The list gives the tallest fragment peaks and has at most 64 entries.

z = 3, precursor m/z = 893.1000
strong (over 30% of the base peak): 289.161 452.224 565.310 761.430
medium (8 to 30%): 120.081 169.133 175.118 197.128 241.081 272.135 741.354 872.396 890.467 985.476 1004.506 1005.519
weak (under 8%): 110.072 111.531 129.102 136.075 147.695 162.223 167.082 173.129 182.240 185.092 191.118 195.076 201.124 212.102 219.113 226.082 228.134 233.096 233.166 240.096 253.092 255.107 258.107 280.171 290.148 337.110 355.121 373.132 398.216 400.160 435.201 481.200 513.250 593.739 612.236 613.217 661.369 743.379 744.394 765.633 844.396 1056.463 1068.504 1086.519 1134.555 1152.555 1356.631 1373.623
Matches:
1. IFHDLDMLTTVQEENEPVIYNR isolated at M+1, probability 45%
2. IFHDLDMLTTVQ(deam)EENEPVIYNR, probability 35%
3. IFHDLDMLTTVQEEN(deam)EPVIYNR, probability 10%
Peak assignments for the leading candidate: 110.072 is imm H, 120.081 is imm F, 136.075 is imm Y, 169.133 is int(PV-CO), 173.129 is int(TV-CO), 175.118 is y1, 197.128 is int(PV), 201.124 is int(TV), 228.134 is int(VQ), 233.166 is a2, 240.096 is int(QE-H2O), 253.092 is int(HD), 258.107 is int(QE), 272.135 is y2-NH3, 289.161 is y2, 355.121 is int(EEN-H2O), 373.132 is int(EEN), 398.216 is b3, 400.160 is int(FHD), 435.201 is y3-NH3, 452.224 is y3, 481.200 is int(HDLD), 513.250 is b4, 565.310 is y4, 741.354 is b6, 744.394 is y6-NH3, 761.430 is y6, 844.396 is a7, 872.396 is b7, 890.467 is y7, 985.476 is b8, 1004.506 is y8, 1068.504 is b9-H2O, 1086.519 is b9, 1373.623 is y11-NH3

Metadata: Taxon: Homo sapiens. Digestion enzyme: trypsin. Fragmented by HCD.